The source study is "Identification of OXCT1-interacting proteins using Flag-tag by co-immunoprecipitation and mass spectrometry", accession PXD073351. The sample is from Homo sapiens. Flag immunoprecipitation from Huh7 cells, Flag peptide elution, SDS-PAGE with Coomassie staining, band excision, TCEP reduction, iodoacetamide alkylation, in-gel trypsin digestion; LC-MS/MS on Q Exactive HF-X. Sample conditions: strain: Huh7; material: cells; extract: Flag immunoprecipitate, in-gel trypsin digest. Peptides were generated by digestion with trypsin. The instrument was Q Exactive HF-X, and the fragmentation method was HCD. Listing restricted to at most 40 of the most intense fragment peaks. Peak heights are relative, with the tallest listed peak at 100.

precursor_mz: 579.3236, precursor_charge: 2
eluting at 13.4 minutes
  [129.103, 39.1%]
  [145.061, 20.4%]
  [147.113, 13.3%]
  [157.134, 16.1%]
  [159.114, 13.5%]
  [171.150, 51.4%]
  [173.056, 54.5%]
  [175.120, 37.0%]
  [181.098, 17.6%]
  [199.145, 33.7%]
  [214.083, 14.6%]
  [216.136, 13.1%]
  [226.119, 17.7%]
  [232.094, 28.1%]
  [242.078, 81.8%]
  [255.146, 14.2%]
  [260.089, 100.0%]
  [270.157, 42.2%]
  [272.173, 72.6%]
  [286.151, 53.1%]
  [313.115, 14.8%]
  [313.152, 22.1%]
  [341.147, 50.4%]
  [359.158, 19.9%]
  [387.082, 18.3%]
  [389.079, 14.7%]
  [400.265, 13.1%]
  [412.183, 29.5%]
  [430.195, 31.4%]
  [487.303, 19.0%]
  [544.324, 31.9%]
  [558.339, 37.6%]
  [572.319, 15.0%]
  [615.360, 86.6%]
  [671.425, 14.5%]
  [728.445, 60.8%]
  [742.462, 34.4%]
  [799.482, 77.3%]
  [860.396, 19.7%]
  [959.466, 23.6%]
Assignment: DGSVAIASK[+57.0215]PR (confidence 60%); another sequence or form (confidence 40%)
Precursor neutral mass: 1156.633 Da
Explained peaks:
a2: 145.061
b2: 173.056
y1: 175.120
a3: 232.094
b3-H2O: 242.078
y2-NH3: 255.146
b3: 260.089
y2: 272.173
b4-H2O: 341.147
b4: 359.158
b5-H2O: 412.183
b5: 430.195
y4: 544.324
y5: 615.360
y6: 728.445
y7: 799.482